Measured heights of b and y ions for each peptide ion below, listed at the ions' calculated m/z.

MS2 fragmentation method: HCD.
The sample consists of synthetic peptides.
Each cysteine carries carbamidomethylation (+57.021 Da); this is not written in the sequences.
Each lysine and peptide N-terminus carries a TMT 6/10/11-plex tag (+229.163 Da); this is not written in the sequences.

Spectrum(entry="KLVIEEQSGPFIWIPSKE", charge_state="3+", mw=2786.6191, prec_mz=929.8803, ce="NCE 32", ms2=[(345.2052,6,"y(4)++"),(350.7597,1,"b(2)++"),(400.2939,4,"b(3)++"),(401.7472,1,"y(5)++"),(456.8360,3,"b(4)++"),(505.3183,2,"y(2)"),(521.3572,6,"b(5)++"),(585.8785,8,"b(6)++"),(587.4281,2,"b(1)"),(592.3503,4,"y(3)"),(649.9078,16,"b(7)++"),(689.4031,100,"y(4)"),(693.4238,16,"b(8)++"),(700.5121,2,"b(2)"),(721.9346,26,"b(9)++"),(770.4610,6,"b(10)++"),(799.5806,4,"b(3)"),(802.4872,21,"y(5)"),(843.9952,48,"b(11)++"),(900.5372,29,"b(12)++"),(912.6647,4,"b(4)"),(988.5665,27,"y(6)"),(993.5768,6,"b(13)++"),(1041.7073,4,"b(5)"),(1050.1189,4,"b(14)++"),(1101.6505,5,"y(7)"),(1170.7499,4,"b(6)"),(1248.7190,1,"y(8)"),(1298.8083,5,"b(7)"),(1345.7717,2,"y(9)"),(1385.8405,3,"b(8)"),(1402.7932,1,"y(10)"),(1442.8619,4,"b(9)"),(1489.8252,1,"y(11)")])

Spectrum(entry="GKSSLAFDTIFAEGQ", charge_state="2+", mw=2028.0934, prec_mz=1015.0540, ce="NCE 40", ms2=[(147.0764,7,"y(1)"),(204.0979,6,"y(2)"),(575.3552,10,"b(7)++"),(632.8687,100,"b(8)++"),(644.4496,3,"b(2)"),(683.3926,33,"b(9)++"),(731.4816,2,"b(3)"),(739.9346,4,"b(10)++"),(813.4688,1,"b(11)++"),(818.5136,4,"b(4)"),(931.5977,4,"b(5)"),(1002.6348,5,"b(6)"),(1149.7032,2,"b(7)"),(1264.7301,9,"b(8)"),(1365.7778,3,"b(9)")])

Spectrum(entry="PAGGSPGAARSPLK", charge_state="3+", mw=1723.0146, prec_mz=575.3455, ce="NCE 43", ms2=[(293.7099,16,"y(3)++"),(327.2230,3,"b(1)"),(337.2259,2,"y(4)++"),(376.2757,100,"y(1)"),(398.2601,25,"b(2)"),(415.2765,4,"y(5)++"),(450.7950,2,"y(6)++"),(455.2816,17,"b(3)"),(489.3598,32,"y(2)"),(512.3030,45,"b(4)"),(526.2960,31,"b(10)++"),(563.3507,24,"y(9)++"),(569.8120,7,"b(11)++"),(586.4125,93,"y(3)"),(599.3350,75,"b(5)"),(606.8668,4,"y(10)++"),(618.3383,3,"b(12)++"),(635.3774,6,"y(11)++"),(663.8882,22,"y(12)++"),(673.4446,57,"y(4)"),(674.8804,5,"b(13)++"),(699.4067,28,"y(13)++"),(753.4092,42,"b(7)"),(824.4464,24,"b(8)"),(895.4835,10,"b(9)"),(900.5828,3,"y(6)"),(1028.6414,3,"y(8)"),(1125.6942,14,"y(9)"),(1269.7477,3,"y(11)"),(1326.7692,5,"y(12)"),(1397.8063,9,"y(13)")])

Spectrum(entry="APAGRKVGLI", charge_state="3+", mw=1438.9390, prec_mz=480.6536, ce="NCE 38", ms2=[(132.1019,13,"y(1)"),(245.1860,10,"y(2)"),(301.2073,80,"b(1)"),(302.2074,9,"y(3)"),(341.7135,16,"b(5)++"),(398.2601,2,"b(2)"),(401.2758,2,"y(4)"),(469.2972,24,"b(3)"),(486.3318,5,"y(7)++"),(521.8503,4,"y(8)++"),(526.3187,12,"b(4)"),(569.8767,4,"b(7)++"),(570.3767,100,"y(9)++"),(598.3874,4,"b(8)++"),(682.4198,5,"b(5)"),(758.5338,9,"y(5)"),(1139.7462,3,"y(9)")])

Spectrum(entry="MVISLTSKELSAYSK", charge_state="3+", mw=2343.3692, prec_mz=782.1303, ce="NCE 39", ms2=[(361.2107,100,"b(1)"),(376.2757,61,"y(1)"),(460.2791,82,"b(2)"),(463.3078,48,"y(2)"),(573.3632,43,"b(3)"),(626.3711,35,"y(3)"),(659.9120,16,"b(8)++"),(660.3952,40,"b(4)"),(692.4160,10,"y(8)++"),(697.4082,26,"y(4)"),(724.4333,39,"b(9)++"),(735.9321,17,"y(9)++"),(773.4792,21,"b(5)"),(780.9754,16,"b(10)++"),(784.4402,41,"y(5)"),(786.4559,18,"y(10)++"),(824.4914,23,"b(11)++"),(842.9979,6,"y(11)++"),(860.0099,10,"b(12)++"),(874.5269,13,"b(6)"),(886.5139,25,"y(12)++"),(897.5243,25,"y(6)"),(941.5416,8,"b(13)++"),(943.0560,24,"y(13)++"),(992.5901,20,"y(14)++"),(1026.5669,15,"y(7)"),(1571.9045,3,"y(10)")])

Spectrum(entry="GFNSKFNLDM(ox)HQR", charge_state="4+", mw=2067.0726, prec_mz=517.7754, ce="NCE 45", ms2=[(175.1190,44,"y(1)"),(220.6219,22,"y(3)++"),(287.1917,35,"b(1)"),(294.1396,4,"y(4)++"),(303.1775,42,"y(2)"),(434.2601,67,"b(2)"),(440.2365,39,"y(3)"),(496.8001,100,"b(5)++"),(548.3030,47,"b(3)"),(570.3343,20,"b(6)++"),(587.2719,7,"y(4)"),(627.3558,28,"b(7)++"),(635.3350,17,"b(4)"),(683.8978,2,"b(8)++"),(702.2988,5,"y(5)"),(741.4113,10,"b(9)++"),(815.3829,2,"y(6)")])